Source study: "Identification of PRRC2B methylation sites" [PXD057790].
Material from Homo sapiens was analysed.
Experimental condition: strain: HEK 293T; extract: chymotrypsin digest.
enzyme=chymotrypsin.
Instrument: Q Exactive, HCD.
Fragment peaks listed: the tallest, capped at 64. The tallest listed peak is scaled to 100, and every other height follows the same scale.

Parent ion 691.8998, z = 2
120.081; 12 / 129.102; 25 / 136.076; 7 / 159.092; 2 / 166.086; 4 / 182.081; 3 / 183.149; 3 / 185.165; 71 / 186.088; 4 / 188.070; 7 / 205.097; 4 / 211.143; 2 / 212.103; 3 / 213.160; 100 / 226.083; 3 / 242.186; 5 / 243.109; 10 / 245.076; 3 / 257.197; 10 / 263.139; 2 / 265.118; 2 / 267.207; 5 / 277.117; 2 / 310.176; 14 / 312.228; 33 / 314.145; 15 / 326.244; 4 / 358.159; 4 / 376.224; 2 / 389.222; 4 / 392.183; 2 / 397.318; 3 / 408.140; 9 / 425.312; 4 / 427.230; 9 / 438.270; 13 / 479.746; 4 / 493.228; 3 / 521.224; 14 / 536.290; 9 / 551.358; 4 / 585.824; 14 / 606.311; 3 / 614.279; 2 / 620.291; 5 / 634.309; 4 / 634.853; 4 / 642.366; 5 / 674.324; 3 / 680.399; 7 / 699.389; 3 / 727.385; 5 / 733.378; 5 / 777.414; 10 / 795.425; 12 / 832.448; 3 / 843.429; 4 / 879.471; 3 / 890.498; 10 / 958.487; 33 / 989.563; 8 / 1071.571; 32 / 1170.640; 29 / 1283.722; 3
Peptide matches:
1. VLVLYDEIKKY (confidence 0.99)
PTMs: none
Formula: C67H107N13O18
Theoretical neutral mass: 1381.7857 Da
Bond coverage: 10 of 10
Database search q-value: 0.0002
Order not fixed by the main ion series: none
Ions assigned:
imm. Y	136.076
y1	182.081
a2	185.165
b2	213.160
IK internal	242.186
DE internal	245.076
KK internal	257.197
y2	310.176
b3	312.228
LVL internal	326.244
DEI internal	358.159
VLY internal	376.224
LYD internal	392.183
a4	397.318
YDE internal	408.140
b4	425.312
y3	438.270
y7++	479.746
LYDE internal	521.224
y8++	536.290
y4	551.358
y9++	585.824
y10++	642.366
y5	680.399
y6-H2O	777.414
y6	795.425
b7	832.448
y7	958.487
y8	1071.571
y9	1170.640
y10	1283.722